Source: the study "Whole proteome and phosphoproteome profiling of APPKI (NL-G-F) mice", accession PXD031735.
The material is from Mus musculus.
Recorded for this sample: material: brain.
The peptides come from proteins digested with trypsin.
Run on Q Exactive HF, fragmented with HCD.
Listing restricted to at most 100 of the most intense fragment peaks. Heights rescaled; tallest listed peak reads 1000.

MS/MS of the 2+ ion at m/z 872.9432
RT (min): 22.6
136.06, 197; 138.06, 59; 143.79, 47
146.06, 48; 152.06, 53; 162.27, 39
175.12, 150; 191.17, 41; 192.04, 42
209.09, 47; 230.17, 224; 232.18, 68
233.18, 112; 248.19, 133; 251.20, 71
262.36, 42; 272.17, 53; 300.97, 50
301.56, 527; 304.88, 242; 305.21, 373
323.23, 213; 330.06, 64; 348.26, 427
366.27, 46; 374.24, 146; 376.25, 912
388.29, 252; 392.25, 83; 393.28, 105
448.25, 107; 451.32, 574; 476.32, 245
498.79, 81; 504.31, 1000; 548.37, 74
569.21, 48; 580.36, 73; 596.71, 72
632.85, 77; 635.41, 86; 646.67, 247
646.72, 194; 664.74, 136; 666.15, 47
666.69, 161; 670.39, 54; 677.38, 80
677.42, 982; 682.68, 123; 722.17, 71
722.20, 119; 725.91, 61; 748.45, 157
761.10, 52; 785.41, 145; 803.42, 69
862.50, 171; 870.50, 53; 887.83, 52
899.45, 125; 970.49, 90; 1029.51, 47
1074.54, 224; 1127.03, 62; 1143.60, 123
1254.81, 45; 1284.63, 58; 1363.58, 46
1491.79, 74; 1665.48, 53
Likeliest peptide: (tmtpro)-AQPS(ph)DNAPEK(tmtpro)
Probability correct: 0.99
Monoisotopic mass: 1743.8690 Da; Mass error: +1.6 ppm; Backbone bonds with an ion: 7 of 9; From protein: Myc box-dependent-interacting protein 1 (Bin1, O08539); Position in protein: 283-292; Precursor neutral mass: 1743.872 Da
Marked peaks: 305.21 is cleaved tag; 348.26 is a1; 376.25 is b1; 451.32 is y1; 476.32 is a2; 504.31 is b2; 580.36 is y2; 670.39 is b4-98; 677.42 is y3; 748.45 is y4; 785.41 is b5-98; 862.50 is y5; 899.45 is b6-98; 970.49 is b7-98; 1143.60 is y8-98